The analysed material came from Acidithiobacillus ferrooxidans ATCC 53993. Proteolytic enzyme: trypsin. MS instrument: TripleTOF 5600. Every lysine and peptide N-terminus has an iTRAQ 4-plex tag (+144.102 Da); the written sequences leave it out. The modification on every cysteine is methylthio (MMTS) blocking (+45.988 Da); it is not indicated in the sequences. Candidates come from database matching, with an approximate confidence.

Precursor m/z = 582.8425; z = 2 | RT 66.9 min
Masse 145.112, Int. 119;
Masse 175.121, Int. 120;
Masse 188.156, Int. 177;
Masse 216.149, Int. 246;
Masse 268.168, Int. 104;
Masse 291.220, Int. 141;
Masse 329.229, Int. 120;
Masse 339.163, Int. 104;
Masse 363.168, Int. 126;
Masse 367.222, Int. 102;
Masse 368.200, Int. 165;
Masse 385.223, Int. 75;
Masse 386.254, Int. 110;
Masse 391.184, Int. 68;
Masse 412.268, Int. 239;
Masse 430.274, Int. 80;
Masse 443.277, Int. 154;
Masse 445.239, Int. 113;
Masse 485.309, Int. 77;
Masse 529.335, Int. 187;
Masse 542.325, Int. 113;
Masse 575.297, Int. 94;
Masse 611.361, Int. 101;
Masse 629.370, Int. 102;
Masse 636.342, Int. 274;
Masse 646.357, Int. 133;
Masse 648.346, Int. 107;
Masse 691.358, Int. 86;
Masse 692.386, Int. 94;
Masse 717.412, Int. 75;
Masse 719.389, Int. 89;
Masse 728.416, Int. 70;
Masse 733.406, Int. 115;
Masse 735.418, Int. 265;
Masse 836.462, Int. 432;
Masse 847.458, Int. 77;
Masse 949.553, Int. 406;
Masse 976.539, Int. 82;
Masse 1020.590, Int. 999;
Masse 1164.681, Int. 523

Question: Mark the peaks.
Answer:
- y1 +R, 175.121
- y5, 636.342
- y6 +V, 735.418
- y7 +T, 836.462
- y8 +L, 949.553
- b1 +A, 216.149
- b2 +L, 329.229
- b3 +T, 430.274
- y3-NH3, 385.223
- b3-H2O, 412.268
- precursor, 1164.681
- internal YAQ, 363.168

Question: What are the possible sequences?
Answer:
  ALTVYAQVR (confident, 99%)

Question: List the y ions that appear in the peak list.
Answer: y1, y5, y6, y7 and y8.

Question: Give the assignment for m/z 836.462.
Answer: It is y7 at m/z 836.462: the last 7 residues (TVYAQVR), charge 1+.

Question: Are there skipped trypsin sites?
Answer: There are none.